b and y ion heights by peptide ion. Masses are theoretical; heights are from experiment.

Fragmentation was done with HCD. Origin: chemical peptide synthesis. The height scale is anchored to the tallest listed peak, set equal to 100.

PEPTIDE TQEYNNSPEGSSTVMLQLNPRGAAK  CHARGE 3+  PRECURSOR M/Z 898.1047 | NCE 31
147.113(11) (y1)
230.114(85) (b2)
359.156(50) (b3)
522.219(11) (b4)
534.320(5) (y10++)
599.362(37) (y6)
599.840(7) (y11++)
636.262(5) (b5)
649.374(5) (y12++)
713.405(23) (y7)
786.930(5) (y15++)
815.441(14) (y16++)
826.489(30) (y8)
837.337(6) (b7)
879.962(11) (y17++)
928.488(100) (y18++)
954.548(33) (y9)
972.004(49) (y19++)
1029.026(20) (y20++)
1067.632(24) (y10)
1086.047(23) (y21++)
1167.579(29) (y22++)
1198.672(29) (y11)
1232.100(19) (y23++)
1297.741(10) (y12)
1485.821(9) (y14)
1629.874(5) (y16)

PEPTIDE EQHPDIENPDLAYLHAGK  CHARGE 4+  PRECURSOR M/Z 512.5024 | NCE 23
147.113(1) (y1)
204.134(2) (y2)
206.619(1) (y4++)
258.108(1) (b2)
263.161(1) (y5++)
275.171(4) (y3)
304.127(2) (b5++)
344.692(5) (y6++)
360.669(1) (b6++)
362.198(71) (y10+++)
380.211(8) (y7++)
395.167(7) (b3)
400.212(9) (y11+++)
412.230(6) (y4)
425.190(6) (b7++)
436.753(12) (y8++)
443.226(2) (y12+++)
482.212(10) (b8++)
494.267(12) (y9++)
525.314(7) (y5)
542.793(100) (y10++)
551.614(5) (y15+++)
588.252(9) (b10++)
599.814(24) (y11++)
607.247(6) (b5)
644.794(2) (b11++)
664.336(4) (y12++)
680.312(2) (b12++)
688.378(16) (y6)
720.331(7) (b6)
759.415(13) (y7)
849.374(12) (b7)
872.499(7) (y8)
963.417(11) (b8)
987.526(3) (y9)
1175.496(1) (b10)

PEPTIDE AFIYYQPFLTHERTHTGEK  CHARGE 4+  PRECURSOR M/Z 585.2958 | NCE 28
147.113(6) (y1)
219.113(25) (b2)
332.197(5) (b3)
434.225(2) (y4)
495.260(3) (b4)
518.267(10) (y13+++)
547.771(2) (y9++)
571.283(5) (y5)
598.294(4) (y10++)
615.308(5) (y15+++)
654.836(7) (y11++)
658.324(2) (b5)
669.662(6) (y16+++)
672.331(2) (y6)
728.371(8) (y12++)
776.897(100) (y13++)
828.432(4) (y7)
840.926(13) (y14++)
883.435(2) (b7)
922.458(25) (y15++)
1003.990(7) (y16++)
1094.534(2) (y9)